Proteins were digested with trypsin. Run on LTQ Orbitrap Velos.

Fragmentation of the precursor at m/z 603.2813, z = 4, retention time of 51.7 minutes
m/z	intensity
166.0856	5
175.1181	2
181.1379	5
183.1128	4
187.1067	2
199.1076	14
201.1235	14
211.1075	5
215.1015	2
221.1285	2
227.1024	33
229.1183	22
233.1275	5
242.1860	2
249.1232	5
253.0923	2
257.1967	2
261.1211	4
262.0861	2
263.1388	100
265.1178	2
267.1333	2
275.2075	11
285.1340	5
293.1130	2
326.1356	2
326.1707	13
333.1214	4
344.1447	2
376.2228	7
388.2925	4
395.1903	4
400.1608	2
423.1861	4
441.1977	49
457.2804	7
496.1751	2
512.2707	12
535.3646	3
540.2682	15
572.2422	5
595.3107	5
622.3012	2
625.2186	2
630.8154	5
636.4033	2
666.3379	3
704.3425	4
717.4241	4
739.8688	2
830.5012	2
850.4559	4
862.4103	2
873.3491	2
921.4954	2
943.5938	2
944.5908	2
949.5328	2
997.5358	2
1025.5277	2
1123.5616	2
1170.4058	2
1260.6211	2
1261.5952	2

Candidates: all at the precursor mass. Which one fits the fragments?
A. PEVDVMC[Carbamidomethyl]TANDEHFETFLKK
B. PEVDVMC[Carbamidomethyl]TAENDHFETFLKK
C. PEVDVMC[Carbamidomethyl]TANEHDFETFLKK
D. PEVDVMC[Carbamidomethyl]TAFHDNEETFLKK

Selected: D, PEVDVMC[Carbamidomethyl]TAFHDNEETFLKK.

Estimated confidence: almost certain
Assignments:
b4: 441.1977
b2: 227.1024
b5: 540.2682
a2: 199.1076
b3: 326.1707
a5: 512.2707
y2: 275.2075
y10++: 630.8154
internal C[Carbamidomethyl]TA: 333.1214
b4-H2O: 423.1861
y11++: 704.3425
y3: 388.2925
y4: 535.3646
internal EVD-H2O: 326.1356
y9: 1123.5616
y2-H2O: 257.1967
y10: 1260.6211
internal EVD: 344.1447
internal FHD: 400.1608
internal HDNE: 496.1751
y5: 636.4033
y12++: 739.8688
y10-NH3++: 622.3012